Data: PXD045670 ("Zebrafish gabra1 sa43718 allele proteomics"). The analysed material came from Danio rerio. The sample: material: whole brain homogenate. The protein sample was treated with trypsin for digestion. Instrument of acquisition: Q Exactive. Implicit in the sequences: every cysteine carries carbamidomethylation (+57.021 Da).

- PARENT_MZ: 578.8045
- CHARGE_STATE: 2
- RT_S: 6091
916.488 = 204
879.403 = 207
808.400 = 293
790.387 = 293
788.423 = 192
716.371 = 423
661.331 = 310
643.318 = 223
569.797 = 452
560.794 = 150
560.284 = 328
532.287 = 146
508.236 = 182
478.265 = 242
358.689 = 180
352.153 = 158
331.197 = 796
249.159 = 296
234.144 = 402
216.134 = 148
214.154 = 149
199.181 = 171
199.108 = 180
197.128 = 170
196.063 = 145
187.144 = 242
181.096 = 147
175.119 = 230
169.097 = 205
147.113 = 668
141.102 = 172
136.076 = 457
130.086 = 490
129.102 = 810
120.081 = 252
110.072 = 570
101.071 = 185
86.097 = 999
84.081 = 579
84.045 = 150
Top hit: EPTIHTFPSK
How sure: very high, 99%
Other candidates: none in contention
Modified residues: none
Chemical formula: C53H81N13O16
Mass error: +1.7 ppm
Explained intensity: 66%
Backbone bonds with an ion: 5 of 9
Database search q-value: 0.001
Order taken from the database: E1-I4, H5-T6
Annotated peaks: 86.097 -> Imm-L/I; 129.102 -> y1-H2O; 331.197 -> y3; 147.113 -> y1; 84.081 -> Imm-K-NH3; 110.072 -> Imm-H; 130.086 -> y1-NH3; 569.797 -> prec-H2O++; 716.371 -> y6; 234.144 -> y2; 560.284 -> b5-H2O; 661.331 -> b6-H2O; 808.400 -> b7-H2O; 120.081 -> Imm-F; 478.265 -> y4; 199.108 -> a2; 358.689 -> y6++; 84.045 -> Imm-E-H2O; 216.134 -> y2-H2O